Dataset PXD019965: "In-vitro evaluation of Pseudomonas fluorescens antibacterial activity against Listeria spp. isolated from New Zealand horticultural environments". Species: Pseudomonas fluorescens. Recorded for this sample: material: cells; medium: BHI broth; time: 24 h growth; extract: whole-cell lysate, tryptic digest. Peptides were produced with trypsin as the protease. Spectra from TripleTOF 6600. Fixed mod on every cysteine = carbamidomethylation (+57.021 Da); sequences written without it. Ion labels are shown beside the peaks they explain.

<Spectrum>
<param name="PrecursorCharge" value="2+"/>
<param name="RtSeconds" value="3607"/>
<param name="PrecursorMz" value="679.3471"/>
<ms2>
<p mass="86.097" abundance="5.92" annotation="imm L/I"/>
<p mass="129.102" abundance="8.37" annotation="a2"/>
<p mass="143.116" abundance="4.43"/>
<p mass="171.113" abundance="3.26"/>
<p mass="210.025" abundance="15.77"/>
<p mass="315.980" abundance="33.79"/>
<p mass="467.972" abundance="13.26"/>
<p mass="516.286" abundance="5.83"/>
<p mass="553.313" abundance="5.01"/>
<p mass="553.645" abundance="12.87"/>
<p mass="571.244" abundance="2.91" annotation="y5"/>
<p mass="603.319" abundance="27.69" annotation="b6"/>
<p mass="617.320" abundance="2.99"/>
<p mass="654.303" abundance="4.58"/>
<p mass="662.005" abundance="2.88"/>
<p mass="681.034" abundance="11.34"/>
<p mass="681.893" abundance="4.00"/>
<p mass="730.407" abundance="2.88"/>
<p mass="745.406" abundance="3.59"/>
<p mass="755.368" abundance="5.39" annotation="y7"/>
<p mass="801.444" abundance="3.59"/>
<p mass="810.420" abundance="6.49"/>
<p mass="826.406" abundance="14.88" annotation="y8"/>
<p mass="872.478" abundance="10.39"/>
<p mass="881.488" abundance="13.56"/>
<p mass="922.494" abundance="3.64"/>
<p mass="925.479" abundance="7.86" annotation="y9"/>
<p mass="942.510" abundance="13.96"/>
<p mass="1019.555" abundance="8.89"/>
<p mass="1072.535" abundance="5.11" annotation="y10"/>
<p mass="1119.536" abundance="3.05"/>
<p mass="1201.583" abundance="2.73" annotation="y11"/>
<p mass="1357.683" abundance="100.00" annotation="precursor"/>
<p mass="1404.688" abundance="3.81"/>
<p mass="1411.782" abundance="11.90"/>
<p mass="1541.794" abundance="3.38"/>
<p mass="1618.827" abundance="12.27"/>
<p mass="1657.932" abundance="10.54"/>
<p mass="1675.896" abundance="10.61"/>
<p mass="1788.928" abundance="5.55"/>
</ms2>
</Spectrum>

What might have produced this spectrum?
1) GVEFVALAHGDDK (90%)
Looks chimeric with: M(ox)GHAGAIISGGKGTADEKFAALQDAGVK (4+), giving 617.320: y6, 654.303: b7, 730.407: y7, 801.444: y8, 872.478: y9, 1019.555: y10